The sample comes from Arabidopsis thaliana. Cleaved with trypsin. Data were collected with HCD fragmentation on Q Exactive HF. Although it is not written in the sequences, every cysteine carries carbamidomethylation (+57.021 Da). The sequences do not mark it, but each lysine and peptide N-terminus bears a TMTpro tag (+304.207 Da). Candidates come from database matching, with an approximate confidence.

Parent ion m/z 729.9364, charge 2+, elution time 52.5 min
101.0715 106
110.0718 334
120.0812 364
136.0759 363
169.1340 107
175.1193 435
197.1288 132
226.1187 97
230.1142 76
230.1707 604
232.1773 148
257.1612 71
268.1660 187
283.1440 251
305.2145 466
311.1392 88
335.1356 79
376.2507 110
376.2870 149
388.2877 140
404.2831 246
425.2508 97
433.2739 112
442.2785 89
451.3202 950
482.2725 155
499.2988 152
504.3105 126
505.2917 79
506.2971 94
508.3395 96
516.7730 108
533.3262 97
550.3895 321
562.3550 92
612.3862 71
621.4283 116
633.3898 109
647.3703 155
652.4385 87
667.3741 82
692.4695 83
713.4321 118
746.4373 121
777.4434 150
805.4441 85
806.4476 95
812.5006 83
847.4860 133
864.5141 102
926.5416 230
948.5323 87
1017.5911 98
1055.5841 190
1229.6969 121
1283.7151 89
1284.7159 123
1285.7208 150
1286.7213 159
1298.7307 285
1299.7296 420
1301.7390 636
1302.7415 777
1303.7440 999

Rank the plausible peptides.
{"VENVTLGPAVR": "very strong, 99%"}

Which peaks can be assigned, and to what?
175.1193 is y1, 226.1187 is GPA internal, 257.1612 is y2-17, 268.1660 is LGP internal, 305.2145 is cleaved tag, 376.2870 is a1, 404.2831 is b1, 425.2508 is y4-17, 442.2785 is y4, 482.2725 is y5-17, 499.2988 is y5, 533.3262 is b2, 612.3862 is y6, 647.3703 is b3, 713.4321 is y7, 746.4373 is b4, 812.5006 is y8, 847.4860 is b5, 926.5416 is y9, 1017.5911 is b7, 1055.5841 is y10

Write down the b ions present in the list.
b1, b2, b3, b4, b5 and b7.

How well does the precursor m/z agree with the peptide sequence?
The calculated value is m/z 729.9336, and the resulting error is +3.8 ppm.

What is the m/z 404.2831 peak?
You are looking at b1 at m/z 404.2831, which corresponds to the first residue (V), charge 1+.

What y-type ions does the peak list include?
y1, y4, y5, y6, y7, y8, y9 and y10.